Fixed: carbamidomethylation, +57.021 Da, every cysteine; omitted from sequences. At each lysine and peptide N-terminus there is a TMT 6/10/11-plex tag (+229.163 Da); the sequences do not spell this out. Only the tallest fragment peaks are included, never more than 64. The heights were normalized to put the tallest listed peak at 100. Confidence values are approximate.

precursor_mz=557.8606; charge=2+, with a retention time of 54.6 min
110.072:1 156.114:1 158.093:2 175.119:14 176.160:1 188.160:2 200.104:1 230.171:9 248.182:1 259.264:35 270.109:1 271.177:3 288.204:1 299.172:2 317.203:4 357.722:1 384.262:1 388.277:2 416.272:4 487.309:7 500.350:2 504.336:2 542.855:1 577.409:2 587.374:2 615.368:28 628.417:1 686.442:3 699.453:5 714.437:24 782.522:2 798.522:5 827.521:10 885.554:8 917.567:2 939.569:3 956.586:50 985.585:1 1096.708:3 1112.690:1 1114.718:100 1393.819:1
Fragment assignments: 158.093 is y1-NH3, 175.119 is y1, 230.171 is whole tag, 271.177 is y2-NH3, 288.204 is y2, 299.172 is internal VAQ, 317.203 is b1, 384.262 is y3-NH3, 388.277 is a2, 416.272 is b2, 487.309 is b3, 587.374 is a4, 615.368 is b4, 628.417 is y5, 686.442 is a5, 699.453 is y6, 714.437 is b5, 798.522 is y7, 827.521 is b6, 1114.718 is prec
Shortlist:
- SVAQVILR (99%)
Calculated mass: 1113.7073 Da
Precursor mass error: -0.6 ppm
Intensity explained: 65%
Cleavages seen: 7 of 7
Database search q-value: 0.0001
From protein: Glyoxal reductase (yvgN, O32210)
Residues: 213-220
Species: Bacillus subtilis
Residues the ladder does not order: none

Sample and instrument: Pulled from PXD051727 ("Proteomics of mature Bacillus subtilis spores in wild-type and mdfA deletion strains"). Species: Bacillus subtilis PY79. Conditions of this sample: strain: PY79; material: mature spores; extract: high pH reversed-phase peptide fraction; fraction: 6. Digestion protease: trypsin. Mass spectrometer: Orbitrap Fusion.